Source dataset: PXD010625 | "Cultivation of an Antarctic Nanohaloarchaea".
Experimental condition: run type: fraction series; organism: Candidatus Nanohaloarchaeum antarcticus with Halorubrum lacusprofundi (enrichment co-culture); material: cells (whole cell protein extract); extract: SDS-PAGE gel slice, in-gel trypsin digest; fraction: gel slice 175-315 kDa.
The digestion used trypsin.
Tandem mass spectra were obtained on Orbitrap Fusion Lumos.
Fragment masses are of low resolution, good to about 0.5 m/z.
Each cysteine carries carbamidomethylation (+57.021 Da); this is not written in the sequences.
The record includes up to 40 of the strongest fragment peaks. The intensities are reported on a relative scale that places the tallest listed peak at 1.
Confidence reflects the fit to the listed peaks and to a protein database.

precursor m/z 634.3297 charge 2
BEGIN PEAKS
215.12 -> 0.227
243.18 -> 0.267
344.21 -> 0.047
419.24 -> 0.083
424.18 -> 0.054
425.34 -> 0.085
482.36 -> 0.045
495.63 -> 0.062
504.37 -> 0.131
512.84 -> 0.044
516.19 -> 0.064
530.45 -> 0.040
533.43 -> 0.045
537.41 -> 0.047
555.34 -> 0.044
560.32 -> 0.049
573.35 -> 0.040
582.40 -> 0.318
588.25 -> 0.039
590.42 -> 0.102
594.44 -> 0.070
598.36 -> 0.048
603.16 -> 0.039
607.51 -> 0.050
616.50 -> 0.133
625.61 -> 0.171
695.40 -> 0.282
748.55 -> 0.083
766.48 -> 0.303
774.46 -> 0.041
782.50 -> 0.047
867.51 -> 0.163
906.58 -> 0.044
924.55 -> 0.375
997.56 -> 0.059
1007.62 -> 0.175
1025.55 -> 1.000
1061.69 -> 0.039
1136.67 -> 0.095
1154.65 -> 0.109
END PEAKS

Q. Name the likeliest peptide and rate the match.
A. LETGTAIYNASK [confident]

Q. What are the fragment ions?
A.
y4 419.24
y5 582.40
y6 695.40
y7 766.48
y8 867.51
y9 924.55
y10 1025.55
y11 1154.65
b2 243.18
b3 344.21
b6 573.35
y8-H2O²⁺ 425.34
y9-H2O 906.58
y10-H2O 1007.62
y10-H2O²⁺ 504.37
y11-H2O 1136.67
b6-H2O 555.34
a2 215.12
precursor-H2O²⁺ 625.61